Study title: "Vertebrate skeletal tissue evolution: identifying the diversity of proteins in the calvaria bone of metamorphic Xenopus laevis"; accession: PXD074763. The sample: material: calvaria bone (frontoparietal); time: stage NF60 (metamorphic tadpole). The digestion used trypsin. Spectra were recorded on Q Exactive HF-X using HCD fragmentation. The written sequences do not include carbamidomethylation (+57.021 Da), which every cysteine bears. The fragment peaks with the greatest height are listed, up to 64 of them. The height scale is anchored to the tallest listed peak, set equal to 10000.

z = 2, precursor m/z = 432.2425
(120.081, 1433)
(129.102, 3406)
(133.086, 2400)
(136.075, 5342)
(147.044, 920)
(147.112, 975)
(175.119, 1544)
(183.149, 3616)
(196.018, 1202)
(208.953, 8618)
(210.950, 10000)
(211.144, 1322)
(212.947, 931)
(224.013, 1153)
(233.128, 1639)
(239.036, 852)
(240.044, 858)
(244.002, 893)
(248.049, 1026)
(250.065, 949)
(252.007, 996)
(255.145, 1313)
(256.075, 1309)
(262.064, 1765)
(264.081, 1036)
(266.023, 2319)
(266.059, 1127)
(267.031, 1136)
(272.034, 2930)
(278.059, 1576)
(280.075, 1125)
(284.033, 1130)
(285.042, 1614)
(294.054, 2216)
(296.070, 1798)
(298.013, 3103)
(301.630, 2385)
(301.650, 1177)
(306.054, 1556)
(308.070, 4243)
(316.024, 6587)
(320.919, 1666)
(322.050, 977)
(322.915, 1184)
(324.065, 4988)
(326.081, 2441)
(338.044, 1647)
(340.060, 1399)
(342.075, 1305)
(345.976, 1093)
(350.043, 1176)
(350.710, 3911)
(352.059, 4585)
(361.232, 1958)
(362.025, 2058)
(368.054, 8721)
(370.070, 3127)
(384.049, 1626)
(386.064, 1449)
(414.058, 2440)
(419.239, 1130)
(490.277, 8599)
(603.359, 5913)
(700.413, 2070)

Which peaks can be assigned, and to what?
Imm-F 120.081, Imm-Y 136.075, y1 175.119, a2 233.128, y2-NH3 255.145, y6^2 350.710, y3 419.239, y4 490.277, y5 603.359, y6 700.413

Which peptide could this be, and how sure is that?
YPIAFPR
How sure: secure, 98%